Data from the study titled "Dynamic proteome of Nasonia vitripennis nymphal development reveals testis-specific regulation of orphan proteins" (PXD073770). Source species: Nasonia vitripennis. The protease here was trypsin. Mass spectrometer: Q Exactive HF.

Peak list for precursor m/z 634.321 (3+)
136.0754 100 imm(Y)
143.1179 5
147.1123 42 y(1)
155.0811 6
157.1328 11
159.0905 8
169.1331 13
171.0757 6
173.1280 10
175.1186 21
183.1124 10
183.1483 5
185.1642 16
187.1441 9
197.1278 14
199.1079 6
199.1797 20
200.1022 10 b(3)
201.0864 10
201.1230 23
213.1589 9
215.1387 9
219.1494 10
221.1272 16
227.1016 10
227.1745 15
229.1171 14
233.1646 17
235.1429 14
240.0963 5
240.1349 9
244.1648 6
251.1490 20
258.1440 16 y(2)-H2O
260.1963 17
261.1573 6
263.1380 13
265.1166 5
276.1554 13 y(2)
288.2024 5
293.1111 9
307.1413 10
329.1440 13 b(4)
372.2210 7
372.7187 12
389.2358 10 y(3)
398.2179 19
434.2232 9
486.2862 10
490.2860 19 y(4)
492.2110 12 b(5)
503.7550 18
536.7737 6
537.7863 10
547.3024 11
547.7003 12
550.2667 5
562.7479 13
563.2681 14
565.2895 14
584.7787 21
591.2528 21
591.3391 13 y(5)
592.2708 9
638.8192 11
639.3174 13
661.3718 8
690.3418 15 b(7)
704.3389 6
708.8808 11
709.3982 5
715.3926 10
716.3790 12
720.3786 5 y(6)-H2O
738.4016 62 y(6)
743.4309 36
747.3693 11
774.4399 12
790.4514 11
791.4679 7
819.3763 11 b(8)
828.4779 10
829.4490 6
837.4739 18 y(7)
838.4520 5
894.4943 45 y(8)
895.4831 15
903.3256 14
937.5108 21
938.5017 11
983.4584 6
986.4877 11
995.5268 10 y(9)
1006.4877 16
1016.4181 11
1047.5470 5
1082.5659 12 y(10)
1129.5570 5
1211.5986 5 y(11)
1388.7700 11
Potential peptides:
1) AGAEYVVESTGVFTTIEK | very high, 99%
Mods: none; Molecular formula: C85H133N19O30; Monoisotopic mass: 1899.9466 Da; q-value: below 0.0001; Protein: Glyceraldehyde-3-phosphate dehydrogenase (100118170, A0A7M7QU19); Position in protein: 87-104